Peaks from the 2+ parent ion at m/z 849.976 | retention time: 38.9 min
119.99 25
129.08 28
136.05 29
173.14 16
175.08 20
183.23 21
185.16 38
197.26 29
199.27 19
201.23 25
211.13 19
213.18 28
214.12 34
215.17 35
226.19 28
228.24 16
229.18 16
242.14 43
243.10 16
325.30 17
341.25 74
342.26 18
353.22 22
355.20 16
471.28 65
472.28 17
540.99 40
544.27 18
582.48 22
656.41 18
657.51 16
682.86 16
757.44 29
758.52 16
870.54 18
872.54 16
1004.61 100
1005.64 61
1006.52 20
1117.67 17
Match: VIQIQIPGDYTPQVK
ID confidence: strong, 90%
Alternatives: none found
Modifications: none; Calculated monoisotopic mass: 1697.9352 Da; Cleavages seen: 5 of 14; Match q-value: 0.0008; Source protein: UPF0250 protein BU488 (BU488, P57559); Protein positions: 34-48; Stretches of unproven order: V1-I2, I4-Q5, P7-T11, P12-K15
Ions assigned:
119.99 25 unknown
129.08 28 y(1)-H2O
136.05 29 imm Y
173.14 16 unknown
175.08 20 unknown
183.23 21 unknown
185.16 38 a(2)
197.26 29 unknown
199.27 19 unknown
201.23 25 unknown
211.13 19 unknown
213.18 28 b(2)
214.12 34 unknown
215.17 35 unknown
226.19 28 unknown
228.24 16 y(2)-H2O
229.18 16 y(2)-NH3
242.14 43 unknown
243.10 16 unknown
325.30 17 unknown
341.25 74 b(3)
342.26 18 unknown
353.22 22 unknown
355.20 16 unknown
471.28 65 y(4)
472.28 17 y(4) 13C
540.99 40 unknown
544.27 18 unknown
582.48 22 b(5)
656.41 18 unknown
657.51 16 unknown
682.86 16 unknown
757.44 29 unknown
758.52 16 unknown
870.54 18 unknown
872.54 16 unknown
1004.61 100 y(9)
1005.64 61 y(9) 13C
1006.52 20 unknown
1117.67 17 y(10)

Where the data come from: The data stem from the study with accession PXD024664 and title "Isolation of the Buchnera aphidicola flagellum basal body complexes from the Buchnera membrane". Species: Buchnera aphidicola str. APS (Acyrthosiphon pisum). Conditions of this sample: strain: APS (symbiont of Acyrthosiphon pisum); material: Buchnera cells isolated from pea aphids; host: Acyrthosiphon pisum line LSR1, 4th instar. The digesting enzyme was trypsin. MS used: Orbitrap Fusion. Low-resolution MS/MS; allow 0.5 m/z on fragment masses.